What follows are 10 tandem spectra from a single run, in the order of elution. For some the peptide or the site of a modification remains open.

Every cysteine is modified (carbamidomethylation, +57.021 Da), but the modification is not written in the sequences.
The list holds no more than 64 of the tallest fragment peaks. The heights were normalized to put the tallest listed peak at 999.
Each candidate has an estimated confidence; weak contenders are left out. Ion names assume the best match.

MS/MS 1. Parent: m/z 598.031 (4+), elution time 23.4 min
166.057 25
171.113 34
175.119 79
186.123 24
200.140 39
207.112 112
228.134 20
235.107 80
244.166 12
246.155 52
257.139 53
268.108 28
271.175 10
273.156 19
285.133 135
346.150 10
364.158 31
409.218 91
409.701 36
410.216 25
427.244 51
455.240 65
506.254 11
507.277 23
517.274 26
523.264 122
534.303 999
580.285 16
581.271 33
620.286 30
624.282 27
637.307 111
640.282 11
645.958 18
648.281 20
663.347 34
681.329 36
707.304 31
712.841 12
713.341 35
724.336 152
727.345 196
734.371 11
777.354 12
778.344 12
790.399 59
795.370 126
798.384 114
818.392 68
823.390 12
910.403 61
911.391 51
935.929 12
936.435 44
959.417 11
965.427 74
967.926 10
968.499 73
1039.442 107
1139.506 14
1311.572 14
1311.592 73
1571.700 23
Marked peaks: no assignments
Candidate: unknown

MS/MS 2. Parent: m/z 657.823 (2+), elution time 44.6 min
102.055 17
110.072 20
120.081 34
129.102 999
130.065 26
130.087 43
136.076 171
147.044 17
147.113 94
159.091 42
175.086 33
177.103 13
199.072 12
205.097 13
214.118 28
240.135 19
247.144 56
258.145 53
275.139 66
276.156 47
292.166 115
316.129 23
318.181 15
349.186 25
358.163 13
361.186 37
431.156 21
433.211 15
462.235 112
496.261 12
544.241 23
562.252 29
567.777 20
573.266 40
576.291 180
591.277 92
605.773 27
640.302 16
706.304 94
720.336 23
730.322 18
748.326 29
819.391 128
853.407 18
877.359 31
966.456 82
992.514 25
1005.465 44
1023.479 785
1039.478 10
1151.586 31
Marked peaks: 129.102 [y(1)-H2O], 1023.479 [y(8)], 136.076 [imm Y], 819.391 [b(7)-CH4SO], 292.166 [b(2)], 147.113 [y(1)], 275.139 [b(2)-NH3], 258.145 [y(2)-H2O], 276.156 [y(2)], 1005.465 [y(8)-H2O], 130.087 [y(1)-NH3], 102.055 [imm E]
Candidate: KYLM[+15.9949]SEDREK
Conf.: 0.40
Also possible: -

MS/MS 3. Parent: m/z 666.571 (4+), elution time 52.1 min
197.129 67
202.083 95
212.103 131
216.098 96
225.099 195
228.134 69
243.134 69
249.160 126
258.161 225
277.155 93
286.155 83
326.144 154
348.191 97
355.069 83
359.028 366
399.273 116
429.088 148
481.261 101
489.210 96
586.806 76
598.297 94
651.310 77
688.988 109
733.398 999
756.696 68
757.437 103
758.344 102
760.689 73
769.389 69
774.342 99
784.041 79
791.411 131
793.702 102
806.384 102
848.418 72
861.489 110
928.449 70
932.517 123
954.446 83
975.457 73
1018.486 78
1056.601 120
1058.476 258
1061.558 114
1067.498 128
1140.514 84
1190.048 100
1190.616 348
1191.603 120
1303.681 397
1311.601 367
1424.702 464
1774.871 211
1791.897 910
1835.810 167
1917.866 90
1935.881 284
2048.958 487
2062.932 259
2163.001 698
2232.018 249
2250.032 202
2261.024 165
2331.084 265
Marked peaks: no assignments
Candidate: not identified

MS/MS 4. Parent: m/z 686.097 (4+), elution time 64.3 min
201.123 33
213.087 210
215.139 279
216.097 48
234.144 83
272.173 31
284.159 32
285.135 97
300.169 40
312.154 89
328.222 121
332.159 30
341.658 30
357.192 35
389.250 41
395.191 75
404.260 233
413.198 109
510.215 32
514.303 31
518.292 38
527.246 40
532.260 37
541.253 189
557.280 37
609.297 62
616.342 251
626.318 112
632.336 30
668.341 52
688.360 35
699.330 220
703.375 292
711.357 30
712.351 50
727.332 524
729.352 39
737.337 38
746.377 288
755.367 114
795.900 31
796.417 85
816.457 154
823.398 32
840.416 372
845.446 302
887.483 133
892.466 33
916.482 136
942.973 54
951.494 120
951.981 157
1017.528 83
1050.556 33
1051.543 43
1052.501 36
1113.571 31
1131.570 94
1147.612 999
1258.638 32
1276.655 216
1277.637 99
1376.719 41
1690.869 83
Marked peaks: no assignments
Candidate: unidentified

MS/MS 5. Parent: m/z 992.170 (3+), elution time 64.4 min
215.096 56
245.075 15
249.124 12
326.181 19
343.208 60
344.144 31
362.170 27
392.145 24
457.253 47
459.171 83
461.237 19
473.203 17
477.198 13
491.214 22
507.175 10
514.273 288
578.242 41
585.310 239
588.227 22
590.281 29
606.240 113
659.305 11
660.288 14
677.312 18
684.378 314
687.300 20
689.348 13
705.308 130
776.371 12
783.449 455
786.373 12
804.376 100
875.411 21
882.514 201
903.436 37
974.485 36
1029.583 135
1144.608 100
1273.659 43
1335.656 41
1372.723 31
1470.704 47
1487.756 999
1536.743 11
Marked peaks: no assignments
Candidate: unidentified

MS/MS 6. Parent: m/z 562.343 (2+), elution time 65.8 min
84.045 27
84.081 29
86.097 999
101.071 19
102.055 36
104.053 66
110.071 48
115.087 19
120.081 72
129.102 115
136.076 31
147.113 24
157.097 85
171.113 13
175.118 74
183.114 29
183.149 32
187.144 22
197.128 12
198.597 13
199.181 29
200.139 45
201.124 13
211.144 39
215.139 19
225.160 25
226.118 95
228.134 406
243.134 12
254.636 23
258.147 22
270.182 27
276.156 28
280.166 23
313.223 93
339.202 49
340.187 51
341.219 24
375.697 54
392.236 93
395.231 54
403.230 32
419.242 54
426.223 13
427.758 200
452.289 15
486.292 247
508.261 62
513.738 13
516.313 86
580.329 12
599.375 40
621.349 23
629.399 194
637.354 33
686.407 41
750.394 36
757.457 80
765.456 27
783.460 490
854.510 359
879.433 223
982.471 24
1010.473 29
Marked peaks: no assignments
Candidate: no peptide assigned

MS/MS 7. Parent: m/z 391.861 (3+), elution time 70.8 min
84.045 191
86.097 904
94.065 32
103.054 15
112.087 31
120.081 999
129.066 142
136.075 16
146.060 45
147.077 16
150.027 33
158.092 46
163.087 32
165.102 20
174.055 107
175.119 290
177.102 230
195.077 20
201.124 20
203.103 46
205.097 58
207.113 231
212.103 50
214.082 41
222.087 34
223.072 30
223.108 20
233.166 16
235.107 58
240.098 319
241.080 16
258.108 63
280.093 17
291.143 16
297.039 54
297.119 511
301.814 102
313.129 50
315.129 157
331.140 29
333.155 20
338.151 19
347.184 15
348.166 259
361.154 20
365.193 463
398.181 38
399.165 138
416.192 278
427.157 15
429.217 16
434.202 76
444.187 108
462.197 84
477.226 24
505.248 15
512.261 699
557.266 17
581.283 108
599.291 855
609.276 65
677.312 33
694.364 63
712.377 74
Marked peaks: no assignments
Candidate: no peptide assigned

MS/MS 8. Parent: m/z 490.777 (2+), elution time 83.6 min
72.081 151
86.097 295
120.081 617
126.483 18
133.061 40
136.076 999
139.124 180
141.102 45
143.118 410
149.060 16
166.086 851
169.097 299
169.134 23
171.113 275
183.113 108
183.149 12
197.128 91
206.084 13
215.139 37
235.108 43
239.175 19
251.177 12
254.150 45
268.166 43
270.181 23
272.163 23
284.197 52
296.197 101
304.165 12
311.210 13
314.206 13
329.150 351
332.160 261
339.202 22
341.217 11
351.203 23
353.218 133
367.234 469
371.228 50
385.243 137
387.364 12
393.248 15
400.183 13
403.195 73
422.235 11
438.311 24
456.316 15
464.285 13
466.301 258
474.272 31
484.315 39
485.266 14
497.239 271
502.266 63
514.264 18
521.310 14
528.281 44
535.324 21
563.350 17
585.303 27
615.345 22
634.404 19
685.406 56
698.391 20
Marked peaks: no assignments
Candidate: unknown

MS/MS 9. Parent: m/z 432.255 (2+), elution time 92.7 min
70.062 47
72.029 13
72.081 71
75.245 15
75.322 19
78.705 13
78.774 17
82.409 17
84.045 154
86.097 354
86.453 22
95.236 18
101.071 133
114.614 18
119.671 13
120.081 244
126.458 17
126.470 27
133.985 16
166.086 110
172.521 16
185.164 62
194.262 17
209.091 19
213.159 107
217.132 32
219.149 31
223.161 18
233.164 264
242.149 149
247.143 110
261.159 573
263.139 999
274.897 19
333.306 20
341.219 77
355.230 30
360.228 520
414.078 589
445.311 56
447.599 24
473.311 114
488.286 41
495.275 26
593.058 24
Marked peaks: no assignments
Candidate: unidentified

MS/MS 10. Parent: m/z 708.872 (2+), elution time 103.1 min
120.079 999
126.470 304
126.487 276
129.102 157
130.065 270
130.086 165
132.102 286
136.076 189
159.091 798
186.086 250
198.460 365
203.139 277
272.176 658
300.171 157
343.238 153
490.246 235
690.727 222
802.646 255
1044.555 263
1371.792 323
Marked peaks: no assignments
Candidate: not identified

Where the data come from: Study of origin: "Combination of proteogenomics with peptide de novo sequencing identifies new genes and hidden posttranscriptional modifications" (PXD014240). The sample analysed here came from Sordaria macrospora. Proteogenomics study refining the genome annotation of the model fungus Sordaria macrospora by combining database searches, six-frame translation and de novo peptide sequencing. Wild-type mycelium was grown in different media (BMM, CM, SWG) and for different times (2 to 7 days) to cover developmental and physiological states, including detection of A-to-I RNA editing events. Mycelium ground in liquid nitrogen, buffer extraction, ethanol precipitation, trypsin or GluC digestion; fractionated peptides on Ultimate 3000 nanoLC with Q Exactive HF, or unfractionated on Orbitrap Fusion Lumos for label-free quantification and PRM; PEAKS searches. The sample: strain: R19027 (wild type); genotype: wild type; genome: PRJNA391581; material: mycelium; time: 7 days; medium: BMM liquid medium; method: trypsin digestion, pH 8. Proteolysis: trypsin.